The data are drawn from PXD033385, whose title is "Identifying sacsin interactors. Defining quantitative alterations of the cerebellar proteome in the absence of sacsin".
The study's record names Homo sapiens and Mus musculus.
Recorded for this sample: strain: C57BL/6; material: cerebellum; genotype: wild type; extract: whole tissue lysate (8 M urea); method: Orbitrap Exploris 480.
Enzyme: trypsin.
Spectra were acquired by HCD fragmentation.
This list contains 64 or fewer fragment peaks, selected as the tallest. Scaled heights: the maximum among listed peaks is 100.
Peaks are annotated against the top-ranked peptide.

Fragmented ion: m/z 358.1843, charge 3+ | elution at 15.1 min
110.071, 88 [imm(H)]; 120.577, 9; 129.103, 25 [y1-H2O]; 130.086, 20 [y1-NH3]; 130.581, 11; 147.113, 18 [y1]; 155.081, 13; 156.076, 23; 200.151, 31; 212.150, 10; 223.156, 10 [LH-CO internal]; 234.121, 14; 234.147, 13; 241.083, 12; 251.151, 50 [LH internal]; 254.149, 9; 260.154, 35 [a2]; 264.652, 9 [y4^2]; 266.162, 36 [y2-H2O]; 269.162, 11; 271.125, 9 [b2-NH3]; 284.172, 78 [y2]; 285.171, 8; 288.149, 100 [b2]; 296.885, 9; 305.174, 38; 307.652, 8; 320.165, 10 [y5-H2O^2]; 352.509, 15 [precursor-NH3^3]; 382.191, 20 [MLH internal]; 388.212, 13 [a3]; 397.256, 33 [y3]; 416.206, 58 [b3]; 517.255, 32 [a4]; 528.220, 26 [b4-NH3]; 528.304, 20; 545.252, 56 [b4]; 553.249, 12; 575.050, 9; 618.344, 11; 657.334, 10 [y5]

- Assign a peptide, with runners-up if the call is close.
  RMQEMLHK [near certain]

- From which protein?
  Septin-4 (SEPTIN4, O43236, Homo sapiens), residues 462 to 469 (other genes whose proteins hold it: 1).